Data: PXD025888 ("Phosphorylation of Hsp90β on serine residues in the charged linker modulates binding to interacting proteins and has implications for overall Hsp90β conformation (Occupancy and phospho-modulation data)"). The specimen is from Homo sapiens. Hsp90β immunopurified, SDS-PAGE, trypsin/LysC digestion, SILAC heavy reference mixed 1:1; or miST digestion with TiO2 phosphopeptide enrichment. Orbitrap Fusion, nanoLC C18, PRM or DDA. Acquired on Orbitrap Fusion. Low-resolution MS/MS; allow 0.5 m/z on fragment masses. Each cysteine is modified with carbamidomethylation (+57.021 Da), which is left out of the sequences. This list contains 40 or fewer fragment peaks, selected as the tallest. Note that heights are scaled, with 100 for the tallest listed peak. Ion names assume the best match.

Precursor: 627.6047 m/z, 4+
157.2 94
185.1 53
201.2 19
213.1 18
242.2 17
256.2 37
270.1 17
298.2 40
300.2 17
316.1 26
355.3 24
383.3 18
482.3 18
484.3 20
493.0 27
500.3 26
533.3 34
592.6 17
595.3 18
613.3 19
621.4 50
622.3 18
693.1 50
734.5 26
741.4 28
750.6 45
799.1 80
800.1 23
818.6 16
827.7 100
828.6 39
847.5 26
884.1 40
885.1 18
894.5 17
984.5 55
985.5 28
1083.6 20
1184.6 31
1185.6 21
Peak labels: 827.7 is y15 2+, 157.2 is a2, 799.1 is y14 2+, 984.5 is y8, 185.1 is b2, 621.4 is y5, 693.1 is y12 2+, 750.6 is y13 2+, 884.1 is y16 2+, 298.2 is b3, 256.2 is y2, 533.3 is y14 3+, 1184.6 is y10, 985.5 is y8 13C, 741.4 is b7, 493.0 is y8 2+, 734.5 is y6, 847.5 is y7, 500.3 is b5, 355.3 is y3, 1185.6 is y10 13C, 1083.6 is y9, 484.3 is y4, 613.3 is b6, 482.3 is b5-H2O, 595.3 is b6-H2O, 622.3 is y5 13C, 894.5 is b9-NH3, 818.6 is y15-H2O 2+
Top candidate: ALLDSLQLGPDSLTVHLIHEVTK(+8.01)
Certainty: 99%
Other contenders: none found
Mods: a heavy SILAC label on K23 | Calculated monoisotopic mass: 2506.3886 Da | Error: +0.4 ppm | Share of listed intensity explained: 82% | Backbone bonds with an ion: 18 of 22 | Source protein: Neutral alpha-glucosidase AB (GANAB, Q14697) | Position in protein: 62-84